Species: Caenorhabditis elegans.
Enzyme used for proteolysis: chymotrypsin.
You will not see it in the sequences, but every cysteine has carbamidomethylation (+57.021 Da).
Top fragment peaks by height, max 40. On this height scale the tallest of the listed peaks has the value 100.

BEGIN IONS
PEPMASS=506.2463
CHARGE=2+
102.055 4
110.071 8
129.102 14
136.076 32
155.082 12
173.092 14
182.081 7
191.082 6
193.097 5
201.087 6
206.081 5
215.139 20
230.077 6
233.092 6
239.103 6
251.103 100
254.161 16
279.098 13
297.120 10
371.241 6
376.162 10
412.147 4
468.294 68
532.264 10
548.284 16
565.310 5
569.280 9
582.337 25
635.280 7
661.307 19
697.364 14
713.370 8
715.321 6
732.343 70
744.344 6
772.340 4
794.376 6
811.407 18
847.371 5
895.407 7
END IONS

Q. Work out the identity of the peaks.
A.
215.139	y2 +PV
371.241	y3 +R
468.294	y4 +P
582.337	y5 +N
697.364	y6 +D
811.407	y7 +N
201.087	b2 +EA
565.310	y5-NH3
794.376	y7-NH3
297.120	b3-H2O
412.147	b4-H2O
102.055	a1
173.092	a2

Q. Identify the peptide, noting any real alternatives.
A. EANDNPRPV (almost certain, 99%)